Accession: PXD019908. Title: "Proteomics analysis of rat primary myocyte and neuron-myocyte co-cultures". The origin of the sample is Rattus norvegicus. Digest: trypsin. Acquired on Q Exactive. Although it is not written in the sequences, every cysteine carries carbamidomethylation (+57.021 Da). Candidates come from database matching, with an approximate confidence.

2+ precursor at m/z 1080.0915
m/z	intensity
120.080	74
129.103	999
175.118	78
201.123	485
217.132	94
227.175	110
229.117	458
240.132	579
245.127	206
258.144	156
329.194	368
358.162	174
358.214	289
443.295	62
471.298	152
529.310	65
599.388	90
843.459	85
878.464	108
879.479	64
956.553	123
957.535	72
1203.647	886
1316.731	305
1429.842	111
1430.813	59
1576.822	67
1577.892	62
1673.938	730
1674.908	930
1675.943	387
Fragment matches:
1203.647	y11
1673.938	y15
240.132	int EK-H2O
201.123	a2
229.117	b2
329.194	y3
1316.731	y12
358.214	int PFL
245.127	int PF
358.162	b3
258.144	int EK
471.298	int PFLL
956.553	b8
227.175	int LL
878.464	y8
217.132	int PF-CO
843.459	b7
175.118	y1
120.080	imm. F
957.535	y17-NH3(2+)
529.310	y5
Best hit: DLEKPFLLPVESVYSIPGR [0.99]
Mods: none
Precursor mass error: +0.5 ppm
Explained intensity: 66%
Bonds covered: 9 of 18
Observed mass: 2158.168 Da
Order not fixed by the main ion series: D1-L2, P5-L7, P9-E11, S12-Y14, S15-I16, P17-G18